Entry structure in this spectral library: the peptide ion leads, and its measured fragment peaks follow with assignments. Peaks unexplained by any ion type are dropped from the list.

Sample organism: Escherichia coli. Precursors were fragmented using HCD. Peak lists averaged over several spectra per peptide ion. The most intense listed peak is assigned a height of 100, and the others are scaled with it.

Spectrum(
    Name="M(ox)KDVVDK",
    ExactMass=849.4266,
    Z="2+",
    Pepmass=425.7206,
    mass_to_charge=[129.103, 130.087, 147.113, 212.140, 244.129, 262.140, 276.138, 352.203, 361.208, 391.164, 393.721, 416.715, 417.212, 460.277, 462.237, 490.233, 575.304, 589.302, 640.332, 703.398, 704.328],
    rel=[100, 56, 78, 21, 11, 56, 12, 6, 19, 14, 63, 5, 8, 19, 5, 16, 54, 7, 6, 10, 7],
    assignment=["y(1)-H2O", "y(1)-NH3", "y(1)", "b(2)-CH4SO", "y(2)-H2O", "y(2)", "b(2)", "y(6)++", "y(3)", "b(3)", "p-CH4SO++", "p-H2O++", "p-NH3++", "y(4)", "a(4)", "b(4)", "y(5)", "b(5)", "b(6)-CH4SO", "y(6)", "b(6)"]
)
Confidence: firm

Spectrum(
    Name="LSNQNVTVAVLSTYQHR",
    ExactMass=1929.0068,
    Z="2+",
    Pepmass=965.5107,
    mass_to_charge=[175.120, 312.180, 315.169, 330.143, 357.154, 440.240, 443.228, 456.223, 540.245, 557.271, 603.302, 639.315, 656.341, 704.351, 739.378, 740.366, 791.385, 838.445, 839.438, 904.469, 957.002, 1003.538, 1074.575, 1173.645, 1257.670, 1274.694, 1373.762, 1487.808],
    rel=[17, 9, 5, 5, 6, 7, 9, 5, 11, 12, 9, 13, 15, 12, 6, 5, 37, 7, 6, 46, 8, 36, 85, 36, 5, 100, 22, 20],
    assignment=["y(1)", "y(2)", "b(3)", "internal-SNQ", "internal-NQN", "y(3)", "b(4)", "internal-NQNV", "b(5)-NH3", "b(5)", "y(4)", "b(6)-NH3", "b(6)", "y(5)", "b(7)-H2O", "b(7)-NH3", "y(6)", "b(8)-H2O", "b(8)-NH3", "y(7)", "p-NH3++", "y(8)", "y(9)", "y(10)", "y(11)-NH3", "y(11)", "y(12)", "y(13)"]
)
Confidence: firm